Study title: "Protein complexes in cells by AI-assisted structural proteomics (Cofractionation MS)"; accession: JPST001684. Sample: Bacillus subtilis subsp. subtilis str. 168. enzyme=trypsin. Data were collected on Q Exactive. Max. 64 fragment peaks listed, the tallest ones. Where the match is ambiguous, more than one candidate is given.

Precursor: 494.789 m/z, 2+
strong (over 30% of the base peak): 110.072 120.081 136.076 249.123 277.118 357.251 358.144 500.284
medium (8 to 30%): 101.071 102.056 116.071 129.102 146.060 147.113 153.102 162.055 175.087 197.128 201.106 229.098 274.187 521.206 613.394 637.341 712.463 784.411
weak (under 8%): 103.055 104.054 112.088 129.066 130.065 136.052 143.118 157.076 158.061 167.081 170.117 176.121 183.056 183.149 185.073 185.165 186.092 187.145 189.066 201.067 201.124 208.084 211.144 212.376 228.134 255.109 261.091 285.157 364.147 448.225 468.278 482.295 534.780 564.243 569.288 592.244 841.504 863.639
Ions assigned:
- 147.11: y1 +K
- 357.25: y3 +PL
- 613.39: y5 +LE(me)
- 712.46: y6 +V
- 841.50: y7 +E
- 277.12: b2 +FE
- 129.10: y1-H2O
- 482.30: y4-H2O
- 249.12: a2
- 102.06: imm E
- 120.08: imm F
Ranking:
  FEVLE(me)PLK (good)
Monoisotopic mass: 987.5641 Da | Backbone bonds with an ion: 5 of 7 | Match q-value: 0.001 | Protein match: Agmatinase (speB, P70999) | Species: Bacillus subtilis | Order not shown by the fragments: L4-E5, P6-L7